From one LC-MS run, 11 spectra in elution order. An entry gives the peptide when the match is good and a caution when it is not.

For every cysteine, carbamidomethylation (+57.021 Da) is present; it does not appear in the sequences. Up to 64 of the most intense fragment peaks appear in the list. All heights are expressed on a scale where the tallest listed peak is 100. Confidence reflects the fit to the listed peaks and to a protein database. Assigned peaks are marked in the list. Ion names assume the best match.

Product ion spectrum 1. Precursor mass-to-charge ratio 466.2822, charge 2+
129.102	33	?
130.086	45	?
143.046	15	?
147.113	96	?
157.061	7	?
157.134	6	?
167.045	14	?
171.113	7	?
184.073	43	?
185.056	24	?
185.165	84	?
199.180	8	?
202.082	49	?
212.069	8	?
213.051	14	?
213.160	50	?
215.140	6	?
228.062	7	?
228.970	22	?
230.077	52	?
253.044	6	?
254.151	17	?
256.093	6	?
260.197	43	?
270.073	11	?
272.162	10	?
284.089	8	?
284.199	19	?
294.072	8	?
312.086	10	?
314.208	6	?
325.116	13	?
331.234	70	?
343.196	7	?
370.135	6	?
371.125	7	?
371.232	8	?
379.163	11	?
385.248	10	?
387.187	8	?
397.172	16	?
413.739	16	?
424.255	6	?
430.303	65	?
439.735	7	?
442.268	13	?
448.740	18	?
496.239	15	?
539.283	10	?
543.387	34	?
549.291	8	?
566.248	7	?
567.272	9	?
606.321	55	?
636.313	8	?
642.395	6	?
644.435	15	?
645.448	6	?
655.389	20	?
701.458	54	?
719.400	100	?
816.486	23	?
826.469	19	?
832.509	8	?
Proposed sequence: unidentified
Precursor neutral mass: 930.550 Da
Part of the spectrum fits: NDGTLVAIK/2 at m/z 465.77, with 147.11 y(1), 230.08 b(2), 260.20 y(2), 331.23 y(3), 430.30 y(4), 543.39 y(5), 644.44 y(6), 701.46 y(7), 816.49 y(8)

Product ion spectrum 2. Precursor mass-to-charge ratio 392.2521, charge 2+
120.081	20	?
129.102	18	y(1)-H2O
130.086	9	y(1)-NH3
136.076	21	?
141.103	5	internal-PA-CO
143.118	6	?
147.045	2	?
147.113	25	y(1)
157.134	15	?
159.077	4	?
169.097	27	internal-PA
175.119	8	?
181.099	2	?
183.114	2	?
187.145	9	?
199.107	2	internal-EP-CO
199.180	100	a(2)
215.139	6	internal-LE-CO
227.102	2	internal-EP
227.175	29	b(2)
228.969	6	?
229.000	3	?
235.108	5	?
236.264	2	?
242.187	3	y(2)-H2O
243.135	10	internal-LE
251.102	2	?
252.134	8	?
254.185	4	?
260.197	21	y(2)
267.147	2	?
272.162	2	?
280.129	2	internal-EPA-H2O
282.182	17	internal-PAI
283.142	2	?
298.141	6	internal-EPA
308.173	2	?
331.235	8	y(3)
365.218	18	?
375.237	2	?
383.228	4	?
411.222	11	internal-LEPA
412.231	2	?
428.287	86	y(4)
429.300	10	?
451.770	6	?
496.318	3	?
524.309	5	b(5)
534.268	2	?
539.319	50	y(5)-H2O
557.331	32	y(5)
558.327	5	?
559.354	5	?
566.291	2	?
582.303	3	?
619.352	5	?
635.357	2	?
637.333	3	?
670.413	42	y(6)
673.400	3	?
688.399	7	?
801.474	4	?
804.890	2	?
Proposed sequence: LLEPAIK (95%)
Modifications: none
Chemical formula: C37H66N8O10
Calculated mass: 782.4902 Da
Precursor neutral mass: 782.490 Da

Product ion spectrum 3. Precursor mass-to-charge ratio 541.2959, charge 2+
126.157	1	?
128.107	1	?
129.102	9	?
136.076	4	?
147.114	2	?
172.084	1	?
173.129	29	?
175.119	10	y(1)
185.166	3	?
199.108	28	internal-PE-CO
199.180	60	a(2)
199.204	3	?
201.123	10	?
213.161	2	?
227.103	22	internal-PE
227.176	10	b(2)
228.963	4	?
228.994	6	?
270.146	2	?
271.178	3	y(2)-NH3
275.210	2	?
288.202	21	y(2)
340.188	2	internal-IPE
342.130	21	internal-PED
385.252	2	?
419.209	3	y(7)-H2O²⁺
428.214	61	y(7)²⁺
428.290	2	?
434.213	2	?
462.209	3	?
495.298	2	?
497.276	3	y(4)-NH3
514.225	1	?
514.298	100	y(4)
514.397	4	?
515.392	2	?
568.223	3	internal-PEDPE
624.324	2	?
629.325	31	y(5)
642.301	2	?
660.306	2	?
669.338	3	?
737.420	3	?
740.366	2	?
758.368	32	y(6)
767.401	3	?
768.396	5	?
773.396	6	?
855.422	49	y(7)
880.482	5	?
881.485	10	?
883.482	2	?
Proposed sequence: LIPEDPELR (90%)
Modifications: none
Chemical formula: C48H80N12O16
Calculated mass: 1080.5815 Da
Precursor neutral mass: 1080.577 Da

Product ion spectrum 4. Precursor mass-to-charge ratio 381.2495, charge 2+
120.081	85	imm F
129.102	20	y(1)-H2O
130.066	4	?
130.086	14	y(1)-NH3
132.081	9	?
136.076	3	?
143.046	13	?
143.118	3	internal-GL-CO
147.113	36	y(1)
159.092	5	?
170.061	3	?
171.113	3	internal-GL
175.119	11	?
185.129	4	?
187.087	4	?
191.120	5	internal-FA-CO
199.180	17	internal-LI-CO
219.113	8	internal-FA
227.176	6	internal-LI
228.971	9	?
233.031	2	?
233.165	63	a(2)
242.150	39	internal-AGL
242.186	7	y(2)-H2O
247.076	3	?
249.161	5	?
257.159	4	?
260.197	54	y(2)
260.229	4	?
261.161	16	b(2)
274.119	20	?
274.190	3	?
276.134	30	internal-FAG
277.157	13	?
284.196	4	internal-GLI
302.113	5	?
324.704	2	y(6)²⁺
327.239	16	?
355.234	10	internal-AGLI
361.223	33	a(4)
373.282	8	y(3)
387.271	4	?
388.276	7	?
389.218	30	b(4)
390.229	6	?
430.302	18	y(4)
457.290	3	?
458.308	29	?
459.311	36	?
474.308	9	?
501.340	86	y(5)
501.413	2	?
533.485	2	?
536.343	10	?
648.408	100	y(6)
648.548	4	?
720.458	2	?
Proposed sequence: IFAGLIK (95%)
Modifications: none
Chemical formula: C38H64N8O8
Calculated mass: 760.4847 Da
Precursor neutral mass: 760.484 Da

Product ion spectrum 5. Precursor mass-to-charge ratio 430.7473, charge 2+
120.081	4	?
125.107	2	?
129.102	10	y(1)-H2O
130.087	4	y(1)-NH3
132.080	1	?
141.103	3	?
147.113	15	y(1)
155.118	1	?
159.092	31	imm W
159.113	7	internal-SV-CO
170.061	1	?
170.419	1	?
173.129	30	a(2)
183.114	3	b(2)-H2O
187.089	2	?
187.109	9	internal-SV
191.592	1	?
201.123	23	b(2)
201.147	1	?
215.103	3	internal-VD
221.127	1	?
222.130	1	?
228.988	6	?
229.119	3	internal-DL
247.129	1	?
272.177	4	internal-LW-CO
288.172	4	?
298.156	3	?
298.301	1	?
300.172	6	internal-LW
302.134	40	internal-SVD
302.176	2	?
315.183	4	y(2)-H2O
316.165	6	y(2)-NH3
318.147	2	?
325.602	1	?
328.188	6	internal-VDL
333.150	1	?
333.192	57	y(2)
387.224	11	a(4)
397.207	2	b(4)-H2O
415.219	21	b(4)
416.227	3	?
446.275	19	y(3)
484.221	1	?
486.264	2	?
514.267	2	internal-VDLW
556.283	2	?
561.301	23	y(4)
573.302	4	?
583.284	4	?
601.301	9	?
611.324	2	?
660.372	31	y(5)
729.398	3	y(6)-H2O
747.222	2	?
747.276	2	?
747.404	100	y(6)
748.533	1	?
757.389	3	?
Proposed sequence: ISVDLWK (98%)
Modifications: none
Chemical formula: C41H65N9O11
Calculated mass: 859.4804 Da
Precursor neutral mass: 859.480 Da

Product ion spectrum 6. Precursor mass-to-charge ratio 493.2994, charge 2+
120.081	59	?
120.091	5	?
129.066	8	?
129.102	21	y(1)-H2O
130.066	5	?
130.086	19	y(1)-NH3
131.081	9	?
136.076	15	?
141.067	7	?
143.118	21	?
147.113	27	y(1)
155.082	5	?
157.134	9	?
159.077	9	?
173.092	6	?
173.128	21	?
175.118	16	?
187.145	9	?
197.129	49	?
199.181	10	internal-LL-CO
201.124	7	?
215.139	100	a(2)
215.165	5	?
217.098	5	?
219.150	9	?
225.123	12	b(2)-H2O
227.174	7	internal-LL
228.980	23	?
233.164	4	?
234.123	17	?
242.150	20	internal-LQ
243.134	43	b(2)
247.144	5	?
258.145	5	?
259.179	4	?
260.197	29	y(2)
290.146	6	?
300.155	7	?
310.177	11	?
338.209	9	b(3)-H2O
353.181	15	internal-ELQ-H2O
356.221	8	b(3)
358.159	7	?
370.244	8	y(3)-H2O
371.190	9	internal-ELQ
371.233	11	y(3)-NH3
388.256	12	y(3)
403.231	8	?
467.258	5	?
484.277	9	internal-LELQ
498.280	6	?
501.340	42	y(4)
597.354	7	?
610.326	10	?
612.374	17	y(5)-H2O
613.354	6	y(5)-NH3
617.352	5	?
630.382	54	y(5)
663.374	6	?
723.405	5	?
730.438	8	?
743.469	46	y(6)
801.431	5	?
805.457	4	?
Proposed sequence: ELLELQLK (95%)
Modifications: none
Chemical formula: C45H80N10O14
Calculated mass: 984.5855 Da
Precursor neutral mass: 984.584 Da

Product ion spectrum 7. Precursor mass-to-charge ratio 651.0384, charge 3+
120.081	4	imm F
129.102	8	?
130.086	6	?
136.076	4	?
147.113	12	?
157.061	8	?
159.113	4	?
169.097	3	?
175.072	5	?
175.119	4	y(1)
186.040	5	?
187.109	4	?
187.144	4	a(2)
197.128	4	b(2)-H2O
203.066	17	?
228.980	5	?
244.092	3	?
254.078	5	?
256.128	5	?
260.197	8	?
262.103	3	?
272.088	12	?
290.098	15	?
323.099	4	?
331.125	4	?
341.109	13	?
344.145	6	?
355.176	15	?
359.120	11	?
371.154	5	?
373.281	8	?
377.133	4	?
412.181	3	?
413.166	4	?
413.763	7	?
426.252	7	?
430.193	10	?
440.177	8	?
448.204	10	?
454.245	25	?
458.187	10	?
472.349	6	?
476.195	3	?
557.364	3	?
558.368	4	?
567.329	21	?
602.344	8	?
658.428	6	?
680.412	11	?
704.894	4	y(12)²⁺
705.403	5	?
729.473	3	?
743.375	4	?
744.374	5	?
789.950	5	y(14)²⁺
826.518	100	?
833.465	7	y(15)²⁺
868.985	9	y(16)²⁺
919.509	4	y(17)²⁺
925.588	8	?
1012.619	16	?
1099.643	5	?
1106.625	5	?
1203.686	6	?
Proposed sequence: ITASGIVQGVGFRPFVFR (80%)
Precursor neutral mass: 1950.093 Da

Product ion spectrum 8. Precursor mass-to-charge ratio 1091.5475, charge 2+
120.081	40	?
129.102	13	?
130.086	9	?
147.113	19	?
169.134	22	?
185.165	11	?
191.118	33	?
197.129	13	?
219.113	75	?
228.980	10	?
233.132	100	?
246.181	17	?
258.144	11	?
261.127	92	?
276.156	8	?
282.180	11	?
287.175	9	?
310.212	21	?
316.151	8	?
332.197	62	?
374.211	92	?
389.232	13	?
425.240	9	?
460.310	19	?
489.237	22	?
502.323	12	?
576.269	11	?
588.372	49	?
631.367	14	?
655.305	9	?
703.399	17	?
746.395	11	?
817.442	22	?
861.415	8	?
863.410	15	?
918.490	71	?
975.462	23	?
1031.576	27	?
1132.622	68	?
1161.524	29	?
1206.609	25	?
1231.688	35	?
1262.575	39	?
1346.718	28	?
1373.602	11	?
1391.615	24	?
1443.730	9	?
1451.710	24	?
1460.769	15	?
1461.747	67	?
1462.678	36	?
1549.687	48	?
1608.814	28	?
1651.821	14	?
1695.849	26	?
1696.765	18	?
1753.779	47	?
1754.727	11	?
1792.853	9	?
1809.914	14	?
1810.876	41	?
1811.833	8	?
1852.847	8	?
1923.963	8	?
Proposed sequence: unassigned
Precursor neutral mass: 2181.080 Da

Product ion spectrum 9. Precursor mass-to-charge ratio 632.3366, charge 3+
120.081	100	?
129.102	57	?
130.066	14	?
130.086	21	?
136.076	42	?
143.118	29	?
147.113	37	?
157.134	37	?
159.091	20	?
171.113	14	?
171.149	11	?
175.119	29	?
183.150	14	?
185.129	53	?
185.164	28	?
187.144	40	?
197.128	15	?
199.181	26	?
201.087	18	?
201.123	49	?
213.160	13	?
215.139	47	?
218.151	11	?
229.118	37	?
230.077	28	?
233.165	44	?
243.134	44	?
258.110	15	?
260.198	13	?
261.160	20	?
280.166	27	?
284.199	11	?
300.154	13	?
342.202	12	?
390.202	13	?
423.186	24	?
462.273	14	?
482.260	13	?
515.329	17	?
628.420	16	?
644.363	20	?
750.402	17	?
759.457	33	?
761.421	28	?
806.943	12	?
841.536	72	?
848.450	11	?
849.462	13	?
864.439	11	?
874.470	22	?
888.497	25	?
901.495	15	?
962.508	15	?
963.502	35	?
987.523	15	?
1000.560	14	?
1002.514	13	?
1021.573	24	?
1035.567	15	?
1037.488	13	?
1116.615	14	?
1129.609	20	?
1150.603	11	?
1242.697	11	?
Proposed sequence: none found
Precursor neutral mass: 1893.988 Da

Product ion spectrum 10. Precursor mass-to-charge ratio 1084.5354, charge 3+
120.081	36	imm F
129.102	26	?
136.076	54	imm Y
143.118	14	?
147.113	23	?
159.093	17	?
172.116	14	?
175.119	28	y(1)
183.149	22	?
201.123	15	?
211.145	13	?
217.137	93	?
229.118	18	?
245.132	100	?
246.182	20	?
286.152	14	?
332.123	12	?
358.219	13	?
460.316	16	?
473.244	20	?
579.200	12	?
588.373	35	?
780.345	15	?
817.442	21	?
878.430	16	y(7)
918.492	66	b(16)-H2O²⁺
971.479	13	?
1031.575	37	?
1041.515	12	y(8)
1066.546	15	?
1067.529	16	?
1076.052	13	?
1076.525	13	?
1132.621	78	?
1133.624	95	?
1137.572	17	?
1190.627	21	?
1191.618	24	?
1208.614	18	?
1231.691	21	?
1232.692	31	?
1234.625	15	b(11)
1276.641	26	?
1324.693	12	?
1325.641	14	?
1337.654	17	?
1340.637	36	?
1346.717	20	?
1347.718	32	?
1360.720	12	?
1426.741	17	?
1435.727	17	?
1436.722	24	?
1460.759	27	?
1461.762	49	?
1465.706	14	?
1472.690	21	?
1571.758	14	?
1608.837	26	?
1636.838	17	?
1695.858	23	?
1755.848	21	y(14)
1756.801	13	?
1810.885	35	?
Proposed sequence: KLLDYASSQVEYVPIFDQNYFDDVLNR (50%)
Precursor neutral mass: 3250.584 Da
Looks chimeric with: MLIDSFNDVTITNDGATIVK/2 at m/z 1084.05, with 147.11 y(1), 245.13 b(2), 246.18 y(2), 358.22 b(3), 460.32 y(4), 473.24 b(4), 588.37 y(6), 817.44 y(8), 1031.58 y(10), 1132.62 y(11), 1231.69 y(12), 1346.72 y(13), 1460.76 y(14)

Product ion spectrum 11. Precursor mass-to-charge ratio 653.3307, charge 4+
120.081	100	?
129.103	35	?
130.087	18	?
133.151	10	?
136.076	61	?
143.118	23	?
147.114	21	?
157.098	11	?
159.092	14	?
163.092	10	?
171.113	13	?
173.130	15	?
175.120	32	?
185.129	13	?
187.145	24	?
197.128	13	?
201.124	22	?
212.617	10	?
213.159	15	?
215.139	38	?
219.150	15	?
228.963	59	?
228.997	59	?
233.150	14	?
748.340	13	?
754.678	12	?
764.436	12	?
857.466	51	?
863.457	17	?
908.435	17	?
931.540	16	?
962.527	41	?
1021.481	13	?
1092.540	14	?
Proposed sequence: not identified
Precursor neutral mass: 2609.294 Da

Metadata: Conditions of this sample: organism: Metallosphaera javensis; material: whole cells; treatment: none (host monoculture). Digestion enzyme: trypsin. MS/MS on Orbitrap Exploris 480, fragmentation by HCD.